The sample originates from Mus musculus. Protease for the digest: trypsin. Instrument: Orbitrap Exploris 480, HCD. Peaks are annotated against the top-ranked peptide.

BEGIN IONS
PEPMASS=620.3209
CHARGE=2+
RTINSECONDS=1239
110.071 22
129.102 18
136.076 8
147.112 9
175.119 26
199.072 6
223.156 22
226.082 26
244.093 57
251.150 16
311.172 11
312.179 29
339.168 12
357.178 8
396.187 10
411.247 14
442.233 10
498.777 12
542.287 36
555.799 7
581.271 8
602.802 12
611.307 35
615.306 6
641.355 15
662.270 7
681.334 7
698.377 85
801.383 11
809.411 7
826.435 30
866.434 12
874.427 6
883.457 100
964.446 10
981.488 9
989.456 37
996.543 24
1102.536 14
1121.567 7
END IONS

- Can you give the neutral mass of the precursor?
  Neutral mass: 1238.627 Da; formula: (m/z − 1.00728) × 2.

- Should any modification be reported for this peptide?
  No.

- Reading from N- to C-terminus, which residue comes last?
  That is arginine (R).

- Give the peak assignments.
  175.119	y1 +R
312.179	y2 +H
411.247	y3 +V
542.287	y4 +M
641.355	y5 +V
698.377	y6 +G
826.435	y7 +Q
883.457	y8 +G
442.233	y8(2+)
996.543	y9 +L
498.777	y9(2+)
555.799	y10(2+) +N
244.093	b2 +EN
357.178	b3 +L
809.411	y7-NH3
866.434	y8-NH3
226.082	b2-H2O
339.168	b3-H2O
396.187	b4-H2O
581.271	b6-H2O
611.307	p-H2O(2+)
110.071	Imm-H

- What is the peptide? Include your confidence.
  ENLGQGVMVHR
Confidence in the match: almost certain
Likely co-fragmented peptide: HIDLVEGDEGR/2 at m/z 620.30, with b2 251.150, y6 662.270, y8 874.427, y9 989.456, y10 1102.536